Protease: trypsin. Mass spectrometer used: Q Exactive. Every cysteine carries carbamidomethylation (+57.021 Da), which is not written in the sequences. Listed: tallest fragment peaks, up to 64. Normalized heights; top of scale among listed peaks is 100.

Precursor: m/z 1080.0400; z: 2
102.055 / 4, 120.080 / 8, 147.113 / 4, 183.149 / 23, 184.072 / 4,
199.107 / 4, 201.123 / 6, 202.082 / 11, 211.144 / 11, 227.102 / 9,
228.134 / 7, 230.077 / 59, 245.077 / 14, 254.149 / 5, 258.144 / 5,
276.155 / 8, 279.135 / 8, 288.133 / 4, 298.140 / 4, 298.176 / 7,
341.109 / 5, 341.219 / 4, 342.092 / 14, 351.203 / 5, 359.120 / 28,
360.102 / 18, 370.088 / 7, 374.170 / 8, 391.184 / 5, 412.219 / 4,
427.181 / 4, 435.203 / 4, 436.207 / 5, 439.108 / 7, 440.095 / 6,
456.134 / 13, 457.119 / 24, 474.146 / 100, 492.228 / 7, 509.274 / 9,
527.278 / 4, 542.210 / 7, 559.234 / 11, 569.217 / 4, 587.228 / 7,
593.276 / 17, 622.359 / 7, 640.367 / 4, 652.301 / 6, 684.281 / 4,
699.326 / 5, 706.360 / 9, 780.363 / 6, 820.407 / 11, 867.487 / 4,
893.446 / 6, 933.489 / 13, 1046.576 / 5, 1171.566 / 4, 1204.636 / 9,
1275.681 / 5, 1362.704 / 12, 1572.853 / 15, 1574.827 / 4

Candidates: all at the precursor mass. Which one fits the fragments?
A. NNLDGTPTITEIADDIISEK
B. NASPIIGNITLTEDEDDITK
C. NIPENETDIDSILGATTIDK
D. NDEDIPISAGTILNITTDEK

Result: D, NDEDIPISAGTILNITTDEK. A count of matched b and y ions gives 2 for A, 1 for B, 2 for C and 18 for D.

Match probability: 0.99
Assignments:
474.146: b4
230.077: b2
359.120: b3
457.119: b4-NH3
183.149: int. IP-CO
360.102: int. DED
593.276: y5
1572.853: y15
342.092: b3-NH3
245.077: int. DE
933.489: y8
456.134: b4-H2O
1362.704: y13
559.234: a5
202.082: a2
820.407: y7
211.144: int. IP
1204.636: y11
706.360: y6
276.155: y2
228.134: int. LN
492.228: y4
298.176: int. PIS
587.228: b5
201.123: int. IS
258.144: y2-H2O
1275.681: y12
391.184: y3
1046.576: y9
341.109: b3-H2O
147.113: y1
102.055: E immonium
527.278: int. PISAGT
684.281: b6
569.217: b5-H2O
341.219: int. ILN